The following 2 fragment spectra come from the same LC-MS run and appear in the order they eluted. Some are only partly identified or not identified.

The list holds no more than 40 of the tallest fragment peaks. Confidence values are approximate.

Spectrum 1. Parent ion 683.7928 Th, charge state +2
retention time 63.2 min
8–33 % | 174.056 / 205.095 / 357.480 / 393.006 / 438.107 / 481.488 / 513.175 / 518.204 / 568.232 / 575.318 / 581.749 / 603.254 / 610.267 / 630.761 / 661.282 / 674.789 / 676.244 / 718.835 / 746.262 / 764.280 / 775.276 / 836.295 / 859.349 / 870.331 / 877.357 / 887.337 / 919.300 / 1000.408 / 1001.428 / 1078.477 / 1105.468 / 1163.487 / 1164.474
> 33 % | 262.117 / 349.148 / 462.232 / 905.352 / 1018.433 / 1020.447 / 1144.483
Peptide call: no peptide assigned

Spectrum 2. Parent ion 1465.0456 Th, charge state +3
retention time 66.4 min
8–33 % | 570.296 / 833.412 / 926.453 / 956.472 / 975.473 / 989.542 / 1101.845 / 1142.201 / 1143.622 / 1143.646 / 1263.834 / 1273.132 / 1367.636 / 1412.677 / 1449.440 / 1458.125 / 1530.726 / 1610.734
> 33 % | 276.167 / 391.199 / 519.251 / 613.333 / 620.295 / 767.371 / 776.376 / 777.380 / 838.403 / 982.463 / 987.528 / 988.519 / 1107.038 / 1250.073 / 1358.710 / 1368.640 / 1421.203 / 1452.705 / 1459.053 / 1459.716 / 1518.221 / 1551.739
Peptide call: no confident match

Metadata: organism=Homo sapiens. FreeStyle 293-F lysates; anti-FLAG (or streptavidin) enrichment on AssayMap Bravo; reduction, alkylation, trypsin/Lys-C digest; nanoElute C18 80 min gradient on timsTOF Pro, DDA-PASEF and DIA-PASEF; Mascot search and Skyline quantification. Sample conditions: strain: FreeStyle 293-F; material: cells; treatment: biotinylated GCGR antagonist; dose: 1 µM; time: 10 min. The proteins underwent trypsin digestion.